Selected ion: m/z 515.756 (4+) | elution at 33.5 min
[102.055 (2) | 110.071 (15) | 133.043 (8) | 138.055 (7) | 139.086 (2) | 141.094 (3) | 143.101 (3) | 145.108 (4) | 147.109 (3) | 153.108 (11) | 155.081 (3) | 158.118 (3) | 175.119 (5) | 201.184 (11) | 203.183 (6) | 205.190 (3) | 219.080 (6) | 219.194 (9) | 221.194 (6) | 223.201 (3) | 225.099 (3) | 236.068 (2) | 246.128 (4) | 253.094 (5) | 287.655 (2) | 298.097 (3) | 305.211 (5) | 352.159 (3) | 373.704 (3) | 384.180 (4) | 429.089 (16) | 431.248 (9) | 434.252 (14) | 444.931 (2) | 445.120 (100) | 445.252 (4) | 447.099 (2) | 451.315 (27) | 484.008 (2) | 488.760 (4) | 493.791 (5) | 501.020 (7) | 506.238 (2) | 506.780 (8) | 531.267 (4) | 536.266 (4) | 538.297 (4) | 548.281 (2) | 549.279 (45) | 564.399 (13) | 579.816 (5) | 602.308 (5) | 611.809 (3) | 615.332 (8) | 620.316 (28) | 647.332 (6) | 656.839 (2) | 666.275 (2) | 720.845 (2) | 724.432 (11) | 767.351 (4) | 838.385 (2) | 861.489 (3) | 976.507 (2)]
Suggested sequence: [+304.2054]-EDAM[+15.9949]AM[+15.9949]VDHC[+57.0215]LK[+304.2054] - 99%
Intensity explained: 50% | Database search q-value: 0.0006 | Protein: Matrin-3 (Matr3, P43244) | Measured neutral mass: 2058.995 Da | Order not fixed by the main ion series: none
Assignments: b2 (549.28), b3 (620.32), y1 (451.32), imm H (110.07), b1 (434.25), y2 (564.40), y3 (724.43), y4++ (431.25), y8-CH4SO++ (615.33), imm C(cam) (133.04), y8++ (647.33), internal AM[+15.9949] (219.08), whole tag (305.21), b3-H2O (602.31), y7-CH4SO++ (579.82), internal DH (253.09), b2-H2O (531.27), b4 (767.35), y5++ (488.76), y6++ (538.30), y4 (861.49), internal HC[+57.0215] (298.10), y7++ (611.81), internal VDH (352.16), internal DH-CO (225.10), imm E (102.06), y9++ (720.85), b5 (838.39), y5 (976.51)

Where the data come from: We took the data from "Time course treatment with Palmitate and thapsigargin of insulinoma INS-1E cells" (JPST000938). The analysed material came from Rattus rattus. Sample conditions: material: INS-1E insulinoma cells; strain: INS-1E. For digestion, trypsin was used. Acquisition: HCD on LTQ Orbitrap Velos.